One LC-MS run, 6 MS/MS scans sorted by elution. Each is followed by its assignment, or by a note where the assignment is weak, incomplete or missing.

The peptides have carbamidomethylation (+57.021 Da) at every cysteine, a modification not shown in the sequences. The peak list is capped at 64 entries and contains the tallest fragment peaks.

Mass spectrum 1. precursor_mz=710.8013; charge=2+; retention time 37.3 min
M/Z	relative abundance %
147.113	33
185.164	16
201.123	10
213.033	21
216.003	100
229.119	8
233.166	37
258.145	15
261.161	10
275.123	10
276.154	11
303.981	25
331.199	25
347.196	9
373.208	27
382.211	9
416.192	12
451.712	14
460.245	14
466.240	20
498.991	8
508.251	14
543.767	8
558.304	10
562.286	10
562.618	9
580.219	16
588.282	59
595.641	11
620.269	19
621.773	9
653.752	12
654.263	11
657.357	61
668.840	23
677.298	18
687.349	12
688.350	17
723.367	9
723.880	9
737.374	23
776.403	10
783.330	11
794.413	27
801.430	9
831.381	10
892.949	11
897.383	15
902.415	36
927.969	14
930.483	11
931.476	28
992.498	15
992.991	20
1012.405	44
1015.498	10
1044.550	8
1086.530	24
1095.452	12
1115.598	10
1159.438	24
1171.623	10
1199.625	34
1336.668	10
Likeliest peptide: IFM(ox)DNYCSPEK picked at isotope +1 (confidence 99%)
Peak annotations: y(1)+ = 147.113, y(2)+ = 276.154, y(3)+ = 373.208, y(4)+ = 460.245, y(5)+ = 620.269, y(6)+ = 783.330, y(7)+ = 897.383, y(8)+ = 1012.405, y(9)+ = 1159.438, y(9)++ = 580.219, y(10)++ = 653.752, b(2)+ = 261.161, y(2)-H2O+ = 258.145, a(2)+ = 233.166

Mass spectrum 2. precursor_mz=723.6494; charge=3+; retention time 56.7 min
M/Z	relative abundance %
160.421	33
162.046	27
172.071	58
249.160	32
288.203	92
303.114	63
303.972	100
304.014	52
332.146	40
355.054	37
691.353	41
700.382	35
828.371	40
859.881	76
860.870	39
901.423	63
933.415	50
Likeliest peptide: NGMFGSAGPHFDEM(ox)RDDLR picked at isotope +1 (confidence 60%)
Peak annotations: y(2)+ = 288.203, y(15)++ = 859.881, y(16)++ = 933.415, b(2)+ = 172.071, b(3)+ = 303.114

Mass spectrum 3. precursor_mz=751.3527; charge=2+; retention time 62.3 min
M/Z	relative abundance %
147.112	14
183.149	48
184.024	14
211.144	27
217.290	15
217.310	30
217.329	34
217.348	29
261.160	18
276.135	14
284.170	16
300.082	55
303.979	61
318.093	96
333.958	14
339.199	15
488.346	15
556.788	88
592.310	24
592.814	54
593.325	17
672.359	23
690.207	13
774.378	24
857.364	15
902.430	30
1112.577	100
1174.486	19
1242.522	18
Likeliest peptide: DSDAPIQDVFEHK picked at isotope +1 (confidence 99%)
Peak annotations: y(1)+ = 147.112, y(2)+ = 284.170, y(6)+ = 774.378, y(7)+ = 902.430, y(9)+ = 1112.577, y(9)++ = 556.788, y(10)++ = 592.310, b(3)+ = 318.093, b(3)-H2O+ = 300.082, PI-CO internal = 183.149, PI internal = 211.144, PIQ internal = 339.199, y(10)++ isotope = 592.814

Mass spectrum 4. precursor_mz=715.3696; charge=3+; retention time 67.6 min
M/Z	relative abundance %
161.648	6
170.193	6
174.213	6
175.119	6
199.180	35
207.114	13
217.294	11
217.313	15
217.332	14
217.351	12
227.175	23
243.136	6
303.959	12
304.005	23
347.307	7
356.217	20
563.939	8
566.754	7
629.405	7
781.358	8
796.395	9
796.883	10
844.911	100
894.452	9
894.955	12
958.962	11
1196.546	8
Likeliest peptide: IIEVPPIEYSSPEREEAGK picked at isotope +1 (confidence 60%)
Peak annotations: y(15)++ = 844.911, y(16)++ = 894.452, y(17)++ = 958.962, b(2)+ = 227.175, b(3)+ = 356.217, a(2)+ = 199.180, IE internal = 243.136, y(16)++ isotope = 894.955

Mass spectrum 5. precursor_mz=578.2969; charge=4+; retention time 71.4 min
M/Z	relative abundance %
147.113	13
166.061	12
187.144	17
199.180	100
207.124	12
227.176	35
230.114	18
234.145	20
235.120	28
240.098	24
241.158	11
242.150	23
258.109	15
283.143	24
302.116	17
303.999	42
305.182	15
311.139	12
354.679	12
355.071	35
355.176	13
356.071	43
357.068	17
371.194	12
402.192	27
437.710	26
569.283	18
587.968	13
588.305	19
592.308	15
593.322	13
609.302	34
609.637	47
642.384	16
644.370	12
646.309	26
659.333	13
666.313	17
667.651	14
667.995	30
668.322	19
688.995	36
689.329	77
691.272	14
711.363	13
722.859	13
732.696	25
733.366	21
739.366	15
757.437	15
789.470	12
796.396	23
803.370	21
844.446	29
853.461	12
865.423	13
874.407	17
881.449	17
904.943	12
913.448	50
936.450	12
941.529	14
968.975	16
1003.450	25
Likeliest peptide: ILQEPHFQSLLEAHDM(ox)VASK picked at isotope +1 (confidence 99%)
Peak annotations: y(1)+ = 147.113, y(2)+ = 234.145, y(3)+ = 305.182, y(6)+ = 666.313, y(7)+ = 803.370, y(7)++ = 402.192, y(8)+ = 874.407, y(8)++ = 437.710, y(9)+ = 1003.450, y(13)++ = 722.859, y(14)++ = 796.396, y(16)++ = 913.448, y(16)+++ = 609.302, y(19)+++ = 732.696, b(2)+ = 227.176, y(16)-CH4SO++ = 881.449, y(16)-NH3++ = 904.943, a(2)+ = 199.180, LQE internal = 371.194, y(16)+++ isotope = 609.637

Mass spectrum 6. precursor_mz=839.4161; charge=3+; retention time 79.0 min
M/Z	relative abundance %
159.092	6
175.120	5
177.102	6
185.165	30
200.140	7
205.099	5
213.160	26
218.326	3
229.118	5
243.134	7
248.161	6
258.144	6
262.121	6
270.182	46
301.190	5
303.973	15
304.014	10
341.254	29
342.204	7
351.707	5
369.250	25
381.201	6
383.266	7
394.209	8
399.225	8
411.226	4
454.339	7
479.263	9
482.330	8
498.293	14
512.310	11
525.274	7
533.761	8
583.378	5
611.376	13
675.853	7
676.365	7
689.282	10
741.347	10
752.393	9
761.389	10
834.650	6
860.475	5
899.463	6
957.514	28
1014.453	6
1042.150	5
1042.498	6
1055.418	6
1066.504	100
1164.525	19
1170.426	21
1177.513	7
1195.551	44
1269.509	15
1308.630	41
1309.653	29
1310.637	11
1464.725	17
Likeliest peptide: SAVEDIYRDDPPAQPVSAELWR picked at isotope +2 (confidence 80%)
Peak annotations: y(1)+ = 175.120, y(6)+ = 761.389, y(6)++ = 381.201, y(7)+ = 860.475, y(8)+ = 957.514, y(8)++ = 479.263, y(12)++ = 675.853, b(3)+ = 258.144, b(10)+ = 1164.525, W immonium = 159.092

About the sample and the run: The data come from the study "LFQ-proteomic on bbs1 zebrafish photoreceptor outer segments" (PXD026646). The sample was sourced from Danio rerio. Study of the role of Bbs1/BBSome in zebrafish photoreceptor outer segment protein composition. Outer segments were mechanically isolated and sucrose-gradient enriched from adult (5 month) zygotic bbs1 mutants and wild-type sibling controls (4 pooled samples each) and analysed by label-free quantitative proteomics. The sample: material: photoreceptor outer segments (retina); genotype: bbs1 knockout; time: adult, 5 months; extract: sucrose gradient enriched outer segments. The proteins underwent trypsin digestion. How were the spectra acquired? On Q Exactive HF, using HCD.